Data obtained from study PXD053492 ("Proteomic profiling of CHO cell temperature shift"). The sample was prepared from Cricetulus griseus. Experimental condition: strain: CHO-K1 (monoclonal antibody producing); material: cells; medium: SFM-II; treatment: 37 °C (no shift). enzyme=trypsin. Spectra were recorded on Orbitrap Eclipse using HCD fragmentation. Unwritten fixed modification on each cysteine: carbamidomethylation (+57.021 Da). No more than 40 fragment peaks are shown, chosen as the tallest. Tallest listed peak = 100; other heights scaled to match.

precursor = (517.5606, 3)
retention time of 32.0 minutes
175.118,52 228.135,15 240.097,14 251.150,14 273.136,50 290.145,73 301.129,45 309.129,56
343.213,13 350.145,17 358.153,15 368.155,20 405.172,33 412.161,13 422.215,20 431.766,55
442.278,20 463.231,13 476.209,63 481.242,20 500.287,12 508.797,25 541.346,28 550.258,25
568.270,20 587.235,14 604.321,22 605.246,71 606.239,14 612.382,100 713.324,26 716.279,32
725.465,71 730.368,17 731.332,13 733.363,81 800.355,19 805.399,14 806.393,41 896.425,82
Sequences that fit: {"ETHISYSQEADDR": "confident, 99%"}
PTMs: none
Elemental formula: C63H95N19O27
Error: -2.9 ppm
Intensity explained: 39%
Bonds covered: 9 of 12
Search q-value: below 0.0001
Protein: Alkylglycerone-phosphate synthase (Agps, A0A8C2LHC6)
Precursor neutral mass: 1549.660 Da
Order not shown by the fragments: E1-H3, S7-Q8
Assignments:
| m/z | ion |
|---|---|
| 175.12 | y1 |
| 290.15 | y2 |
| 350.15 | b3-18 |
| 358.15 | y6-18(2+) |
| 368.16 | b3 |
| 405.17 | y3 |
| 463.23 | b4-18 |
| 476.21 | y4 |
| 481.24 | b4 |
| 550.26 | b5-18 |
| 568.27 | b5 |
| 587.24 | y5-18 |
| 605.25 | y5 |
| 713.32 | b6-18 |
| 716.28 | y6-17 |
| 731.33 | b6 |
| 800.36 | b7-18 |
Another precursor seems to contribute: NGHLAVVAPR/2 at m/z 517.30, with b3 309.13, b4 422.22, y4 442.28, y5 541.35, y6 612.38, y7 725.47